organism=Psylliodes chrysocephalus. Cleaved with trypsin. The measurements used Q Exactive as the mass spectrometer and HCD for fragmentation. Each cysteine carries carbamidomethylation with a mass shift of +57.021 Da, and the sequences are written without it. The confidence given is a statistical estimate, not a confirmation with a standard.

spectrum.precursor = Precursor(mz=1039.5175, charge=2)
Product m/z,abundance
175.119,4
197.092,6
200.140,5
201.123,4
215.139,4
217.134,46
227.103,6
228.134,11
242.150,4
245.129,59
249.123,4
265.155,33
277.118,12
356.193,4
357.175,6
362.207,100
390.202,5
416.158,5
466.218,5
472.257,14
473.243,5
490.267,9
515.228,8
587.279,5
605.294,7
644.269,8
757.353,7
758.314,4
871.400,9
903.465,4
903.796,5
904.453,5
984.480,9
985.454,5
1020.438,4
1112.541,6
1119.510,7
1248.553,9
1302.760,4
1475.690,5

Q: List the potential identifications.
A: FELTNPCSAVELNIQPFV, probability 99%

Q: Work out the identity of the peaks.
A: 362.207 y3; 245.129 int. PF; 217.134 int. PF-28; 265.155 y2; 472.257 y4-18; 277.118 b2; 228.134 int. LN; 490.267 y4; 1248.553 b11; 644.269 int. PCSAVE; 515.228 int. PCSAV; 605.294 b5; 1119.510 b10; 357.175 int. ELN; 473.243 b4-18; 390.202 b3; 416.158 int. PCSA; 200.140 int. LN-28; 587.279 b5-18; 1475.690 b13; 215.139 int. LT; 249.123 a2; 242.150 int. IQ; 356.193 int. NIQ; 1020.438 b9

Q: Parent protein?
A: Phenylalanine--tRNA ligase beta subunit (PSYICH_LOCUS367, A0A9P0CI58), residues 578 to 595.

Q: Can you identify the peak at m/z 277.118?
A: The peak at m/z 277.118 comes from b2, that is, the first 2 residues (FE), charge 1+.

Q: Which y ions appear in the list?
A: y2, y3 and y4.